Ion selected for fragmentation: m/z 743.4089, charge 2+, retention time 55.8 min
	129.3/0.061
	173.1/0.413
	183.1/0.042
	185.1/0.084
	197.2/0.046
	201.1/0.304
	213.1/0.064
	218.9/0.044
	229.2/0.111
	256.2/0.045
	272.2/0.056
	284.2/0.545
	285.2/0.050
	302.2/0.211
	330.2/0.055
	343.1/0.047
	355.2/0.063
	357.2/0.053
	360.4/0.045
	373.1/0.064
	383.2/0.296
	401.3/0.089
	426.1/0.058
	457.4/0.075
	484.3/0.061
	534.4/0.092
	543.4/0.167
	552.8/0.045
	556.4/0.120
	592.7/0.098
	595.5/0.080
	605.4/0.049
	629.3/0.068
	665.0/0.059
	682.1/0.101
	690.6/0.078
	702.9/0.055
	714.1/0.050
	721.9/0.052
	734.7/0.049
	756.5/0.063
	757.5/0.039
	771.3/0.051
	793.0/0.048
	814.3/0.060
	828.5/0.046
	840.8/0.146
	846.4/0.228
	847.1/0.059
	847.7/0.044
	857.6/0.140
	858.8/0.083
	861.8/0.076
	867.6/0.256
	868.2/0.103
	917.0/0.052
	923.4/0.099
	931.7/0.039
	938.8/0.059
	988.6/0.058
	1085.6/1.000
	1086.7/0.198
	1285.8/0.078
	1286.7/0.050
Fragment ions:
ion	m/z
y2+ +PR	272.2
y4+ +AN	457.4
y5+ +V	556.4
y7+ +TV	756.5
y8+ +T	857.6
y9+ +M	988.6
y10+ +P	1085.6
y10++	543.4
y11++ +V	592.7
y12+ +T	1285.8
b2+ +TV	201.1
b3+ +T	302.2
b4+ +V	401.3
b6+ +PM	629.3
y10-H2O++	534.4
b2-H2O+	183.1
b3-H2O+	284.2
b4-H2O+	383.2
a2+	173.1
y7+ M+1	757.5
y10+ M+1	1086.7
y12+ M+1	1286.7
Proposed sequence: TVTVPMTTVVANPR
Probability correct: 99%
Runners-up: none found
Elemental formula: C64H112N18O20S
Calculated monoisotopic mass: 1484.8021 Da
Mass error: +0.8 ppm
Share of listed intensity explained: 58%
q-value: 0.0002
Order not fixed by the main ion series: T1-V2, T8-V9, A11-N12, P13-R14

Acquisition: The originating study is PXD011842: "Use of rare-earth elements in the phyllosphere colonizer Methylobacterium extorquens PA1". The origin of the sample is Methylorubrum extorquens PA1. Protease: trypsin. Fragmentation was carried out by HCD, with Orbitrap Fusion as the instrument. Fragment masses are of low resolution, good to about 0.5 m/z.